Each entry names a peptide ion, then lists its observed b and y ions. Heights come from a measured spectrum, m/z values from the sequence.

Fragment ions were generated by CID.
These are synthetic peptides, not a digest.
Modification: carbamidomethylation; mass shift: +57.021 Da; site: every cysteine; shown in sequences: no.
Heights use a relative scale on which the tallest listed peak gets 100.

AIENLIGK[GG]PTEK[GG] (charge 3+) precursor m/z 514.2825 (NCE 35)
185.128;7(b2) 261.156;5(y1)
294.653;7(y4^2) 314.171;1(b3)
390.198;1(y2) 415.722;5(y5^2)
428.214;1(b4) 444.233;17(y6^2)
477.274;10(b8^2) 491.246;2(y3)
500.775;9(y7^2) 541.298;8(b5)
557.317;2(y8^2) 588.299;30(y4)
614.338;5(y9^2) 640.846;2(b11^2)
654.382;7(b6) 678.859;100(y10^2)
711.404;1(b7) 735.402;2(y11^2)
887.458;6(y6) 953.541;4(b8)

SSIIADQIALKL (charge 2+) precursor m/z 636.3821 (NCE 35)
260.197;10(y2) 288.155;3(b3)
373.281;6(y3) 401.239;5(b4)
444.318;6(y4) 472.277;8(b5)
492.808;1(y9^2) 549.350;4(y10^2)
557.402;5(y5) 570.835;100(b11^2)
587.304;5(b6) 592.866;2(y11^2)
685.461;2(y6) 715.362;3(b7)
800.488;6(y7) 828.446;6(b8)
871.525;8(y8) 899.483;7(b9)
984.609;6(y9) 1012.567;34(b10)
1140.662;3(b11)

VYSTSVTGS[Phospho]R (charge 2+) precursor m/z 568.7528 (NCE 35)
263.139;21(b2) 342.117;1(y2)
350.171;6(b3) 399.139;6(y3)
437.687;3(y8^2) 451.219;2(b4)
500.186;19(y4) 519.219;100(y9^2)
538.251;7(b5) 599.255;7(y5)
637.319;7(b6) 686.287;11(y6)
738.367;3(b7) 787.335;9(y7)
874.367;52(y8)

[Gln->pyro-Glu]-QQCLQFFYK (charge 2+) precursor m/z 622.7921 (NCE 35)
240.098;4(b2) 310.176;17(y2)
400.129;38(b3) 423.231;5(y6^2)
457.245;23(y3) 503.247;20(y7^2)
513.213;30(b4) 567.276;2(y8^2)
604.313;100(y4) 641.271;13(b5)
732.372;50(y5) 788.340;25(b6)
845.456;9(y6) 935.408;21(b7)
1005.486;4(y7) 1098.471;17(b8)

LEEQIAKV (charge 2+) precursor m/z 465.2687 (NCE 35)
215.655;31(y4^2) 243.134;47(b2)
246.181;29(y2) 317.218;22(y3)
344.205;2(y6^2) 372.177;10(b3)
406.729;42(b7^2) 408.727;2(y7^2)
430.302;13(y4) 500.235;12(b4)
558.361;13(y5) 613.319;22(b5)
684.356;77(b6) 687.404;100(y6)
812.451;30(b7) 816.446;11(y7)

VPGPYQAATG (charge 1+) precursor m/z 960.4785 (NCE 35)
447.220;3(y5) 514.266;11(b5)
610.283;3(y6) 642.325;29(b6)
707.336;16(y7) 713.362;62(b7)
764.357;43(y8) 784.399;100(b8)
861.410;89(y9) 885.446;37(b9)

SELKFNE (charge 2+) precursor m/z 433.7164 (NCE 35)
148.060;6(y1) 217.082;56(b2)
262.103;3(y2) 330.166;9(b3)
390.200;1(y6^2) 409.172;4(y3)
458.261;2(b4) 537.267;17(y4)
605.329;3(b5) 650.351;100(y5)
719.372;14(b6)

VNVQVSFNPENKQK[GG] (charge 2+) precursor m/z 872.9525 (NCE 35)
261.156;10(y1) 313.187;10(b3)
389.214;7(y2) 441.246;18(b4)
517.309;15(y3) 540.314;17(b5)
559.783;1(y8^2) 627.346;4(b6)
631.352;21(y4) 652.833;7(y10^2)
678.849;1(b12^2) 716.863;12(y11^2)
742.878;11(b13^2) 760.395;8(y5)
766.397;17(y12^2) 774.414;8(b7)
823.418;20(y13^2) 857.448;100(y6)
888.457;13(b8) 971.490;40(y7)
985.510;1(b9) 1114.553;6(b10)
1118.559;24(y8) 1205.591;68(y9)
1228.596;6(b11) 1304.659;23(y10)
1356.691;9(b12) 1432.718;6(y11)
1484.749;36(b13) 1531.786;1(y12)

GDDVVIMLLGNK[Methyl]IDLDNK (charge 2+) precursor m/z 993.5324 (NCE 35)
288.083;1(b3) 376.183;18(y3)
387.151;7(b4) 486.219;14(b5)
489.267;41(y4) 515.780;1(y9^2)
572.322;4(y10^2) 599.304;7(b6)
604.294;24(y5) 635.347;7(b12^2)
694.384;16(y12^2) 717.378;18(y6)
730.344;28(b7) 749.403;6(b14^2)
750.926;36(y13^2) 800.461;10(y14^2)
805.945;3(b15^2) 843.428;41(b8)
849.995;35(y15^2) 859.488;30(y7)
863.458;11(b16^2) 907.508;53(y16^2)
920.480;10(b17^2) 956.512;46(b9)
965.022;3(y17^2) 973.531;27(y8)
1013.534;39(b10) 1030.553;100(y9)
1127.577;14(b11) 1143.637;59(y10)
1256.721;36(y11) 1269.687;2(b12)
1382.771;51(b13) 1387.761;41(y12)
1497.798;72(b14) 1500.845;22(y13)
1599.914;2(y14) 1610.882;26(b15)
1725.909;89(b16) 1839.952;9(b17)

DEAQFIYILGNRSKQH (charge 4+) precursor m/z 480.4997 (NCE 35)
156.077;2(y1) 245.077;10(b2)
313.842;3(y8^3) 316.114;2(b3)
351.537;4(y9^3) 385.207;5(y6^2)
405.891;14(y10^3) 413.718;33(y7^2)
444.173;6(b4) 470.260;14(y8^2)
492.609;7(y12^3) 526.802;25(y9^2)
535.295;10(y13^3) 558.974;100(y14^3)
588.641;3(b15^3) 591.241;14(b5)
601.988;1(y15^3) 608.333;39(y10^2)
664.875;3(y11^2) 704.325;8(b6)
738.410;15(y12^2) 867.388;4(b7)
980.472;3(b8)

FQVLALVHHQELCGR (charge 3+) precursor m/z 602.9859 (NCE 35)
276.134;19(b2) 375.203;8(b3)
450.211;2(y7^2) 488.287;2(b4)
505.255;1(y4) 518.741;4(y8^2)
559.324;2(b5) 568.275;6(y9^2)
587.330;1(b10^2) 624.817;7(y10^2)
634.298;1(y5) 651.851;1(b11^2)
660.336;21(y11^2) 716.878;47(y12^2)
762.356;1(y6) 766.412;100(y13^2)
830.441;2(y14^2)

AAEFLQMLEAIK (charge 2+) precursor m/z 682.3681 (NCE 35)
260.197;6(y2) 272.124;4(b3)
331.234;15(y3) 419.193;9(b4)
460.277;48(y4) 473.276;2(y8^2)
532.277;20(b5) 546.810;14(y9^2)
573.361;18(y5) 611.331;15(y10^2)
646.850;2(y11^2) 660.335;46(b6)
704.401;22(y6) 791.376;11(b7)
832.460;37(y7) 904.460;33(b8)
945.544;19(y8) 1033.502;18(b9)
1092.612;13(y9) 1104.539;14(b10)
1217.623;100(b11) 1221.655;2(y10)

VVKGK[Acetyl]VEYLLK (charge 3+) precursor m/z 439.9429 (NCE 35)
147.113;1(y1) 199.144;5(b2)
260.197;1(y2) 277.687;1(b5^2)
327.239;2(b3) 382.731;2(y6^2)
391.742;1(b7^2) 529.816;2(b9^2)
536.344;3(y4) 554.366;2(b5)
560.342;100(y9^2) 586.358;1(b10^2)
609.876;28(y10^2) 665.387;2(y5)
764.455;1(y6)

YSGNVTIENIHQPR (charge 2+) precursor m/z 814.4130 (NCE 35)
251.103;2(b2) 272.172;22(y2)
400.230;21(y3) 422.167;6(b4)
503.775;15(y8^2) 521.235;21(b5)
537.289;55(y4) 554.299;6(y9^2)
603.833;11(y10^2) 614.801;6(b11^2)
622.283;7(b6) 650.373;17(y5)
660.855;6(y11^2) 678.831;1(b12^2)
689.365;28(y12^2) 732.881;9(y13^2)
735.367;9(b7) 764.416;40(y6)
864.410;7(b8) 893.459;60(y7)
978.453;5(b9) 1006.543;44(y8)
1091.537;16(b10) 1107.591;100(y9)
1206.659;10(y10) 1228.596;53(b11)
1356.654;59(b12) 1377.723;2(y12)
1453.707;3(b13)